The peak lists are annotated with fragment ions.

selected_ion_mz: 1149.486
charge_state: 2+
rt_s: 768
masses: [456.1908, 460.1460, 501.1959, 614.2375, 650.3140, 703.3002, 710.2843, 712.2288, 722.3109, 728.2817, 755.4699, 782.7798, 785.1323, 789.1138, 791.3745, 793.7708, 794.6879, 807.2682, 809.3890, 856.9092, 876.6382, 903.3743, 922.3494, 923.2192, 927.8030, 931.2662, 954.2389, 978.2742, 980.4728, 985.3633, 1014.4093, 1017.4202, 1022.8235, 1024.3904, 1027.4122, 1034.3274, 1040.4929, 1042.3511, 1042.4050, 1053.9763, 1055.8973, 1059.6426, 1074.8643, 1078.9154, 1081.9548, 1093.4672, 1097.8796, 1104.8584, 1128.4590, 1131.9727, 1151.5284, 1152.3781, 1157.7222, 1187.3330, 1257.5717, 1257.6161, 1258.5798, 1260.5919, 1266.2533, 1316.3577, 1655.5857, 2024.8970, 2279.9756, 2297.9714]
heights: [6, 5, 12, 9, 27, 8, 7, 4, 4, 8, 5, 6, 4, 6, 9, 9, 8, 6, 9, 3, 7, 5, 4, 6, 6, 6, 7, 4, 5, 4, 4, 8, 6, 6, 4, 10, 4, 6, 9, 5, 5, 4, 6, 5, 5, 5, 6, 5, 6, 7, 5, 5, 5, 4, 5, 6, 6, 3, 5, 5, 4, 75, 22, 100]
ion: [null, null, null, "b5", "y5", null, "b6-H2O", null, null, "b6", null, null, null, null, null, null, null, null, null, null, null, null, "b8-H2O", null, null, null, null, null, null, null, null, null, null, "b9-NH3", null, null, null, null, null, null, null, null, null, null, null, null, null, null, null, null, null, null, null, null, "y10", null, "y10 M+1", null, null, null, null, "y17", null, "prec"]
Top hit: [Carbamidomethyl]-DTPENNPDTPFDFTPENYK
Probability: 40%
Next best: other (60%)

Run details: Source species: Mus musculus. The study asks how loss of LRRC23, a protein needed to stabilise the sperm axoneme, changes the sperm proteome. Whole sperm from Lrrc23 wild-type and knockout mice were compared by label-free proteomics, one run per genotype. Sample details: material: sperm; genotype: wild type; extract: urea lysate, trypsin digest. Protein cleavage by trypsin. The mass spectrometer used for acquisition was timsTOF Pro.